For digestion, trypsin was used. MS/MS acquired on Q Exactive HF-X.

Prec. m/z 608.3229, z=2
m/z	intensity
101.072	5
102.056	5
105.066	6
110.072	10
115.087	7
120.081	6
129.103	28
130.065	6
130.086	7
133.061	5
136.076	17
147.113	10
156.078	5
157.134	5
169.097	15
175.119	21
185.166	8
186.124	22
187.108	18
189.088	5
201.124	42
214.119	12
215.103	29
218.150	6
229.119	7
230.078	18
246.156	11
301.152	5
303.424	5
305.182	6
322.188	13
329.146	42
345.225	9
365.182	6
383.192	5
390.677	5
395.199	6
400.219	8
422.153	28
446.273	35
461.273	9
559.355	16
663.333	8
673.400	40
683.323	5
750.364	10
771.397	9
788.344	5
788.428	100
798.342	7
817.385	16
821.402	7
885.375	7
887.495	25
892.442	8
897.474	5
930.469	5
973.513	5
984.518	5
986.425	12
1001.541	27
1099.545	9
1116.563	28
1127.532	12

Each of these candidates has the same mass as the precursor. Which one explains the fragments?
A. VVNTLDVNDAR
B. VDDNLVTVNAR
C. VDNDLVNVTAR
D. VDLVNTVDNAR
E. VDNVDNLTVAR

Select E (VDNVDNLTVAR).

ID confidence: 99%
Marked peaks: 175.119: y1; 246.156: y2; 345.225: y3; 446.273: y4; 559.355: y5; 673.400: y6; 788.428: y7; 887.495: y8; 1001.541: y9; 1116.563: y10; 215.103: b2; 329.146: b3; 771.397: y7-NH3; 984.518: y9-NH3; 1099.545: y10-NH3; 187.108: a2; 301.152: a3; 186.124: internal-NV-CO; 201.124: internal-TV; 214.119: internal-NV; 230.078: internal-DN